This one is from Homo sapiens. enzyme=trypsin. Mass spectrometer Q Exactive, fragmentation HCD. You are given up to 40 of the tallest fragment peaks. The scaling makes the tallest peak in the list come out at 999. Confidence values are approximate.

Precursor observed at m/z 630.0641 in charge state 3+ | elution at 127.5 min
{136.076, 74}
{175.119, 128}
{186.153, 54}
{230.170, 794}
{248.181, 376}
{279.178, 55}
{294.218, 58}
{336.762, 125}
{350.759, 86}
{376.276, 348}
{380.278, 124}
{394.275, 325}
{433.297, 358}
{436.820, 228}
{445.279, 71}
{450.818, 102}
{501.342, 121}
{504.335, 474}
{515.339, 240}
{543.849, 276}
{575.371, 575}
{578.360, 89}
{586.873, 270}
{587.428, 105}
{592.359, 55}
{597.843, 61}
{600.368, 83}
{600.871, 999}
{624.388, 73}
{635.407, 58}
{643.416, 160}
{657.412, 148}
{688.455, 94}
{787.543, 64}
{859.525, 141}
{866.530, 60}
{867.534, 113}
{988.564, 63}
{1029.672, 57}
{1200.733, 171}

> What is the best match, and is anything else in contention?
1. (tmt)-K(tmt)ISIEGNIAAGK(tmt) (99%)

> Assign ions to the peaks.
{"y(1)+": 376.276, "y(2)+": 433.297, "y(3)+": 504.335, "y(4)+": 575.371, "y(5)+": 688.455, "y(7)+": 859.525, "y(8)+": 988.564, "b(1)+": 587.428, "b(1)++": 294.218, "b(2)++": 350.759, "b(3)+": 787.543, "b(3)++": 394.275, "b(4)++": 450.818, "b(5)+": 1029.672, "b(5)++": 515.339, "b(6)++": 543.849, "b(7)+": 1200.733, "b(7)++": 600.871, "b(8)++": 657.412, "b(7)-NH3++": 592.359, "precursor-NH3+++": 624.388, "whole tag": 230.170}

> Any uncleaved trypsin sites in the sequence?
The enzyme failed to cut after K1, giving a count of 1.

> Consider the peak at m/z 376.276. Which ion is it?
The signal at m/z 376.276 corresponds to y(1)+, namely the last residue (K), charge 1+.

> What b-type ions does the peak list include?
b1, b2, b3, b4, b5, b6, b7 and b8.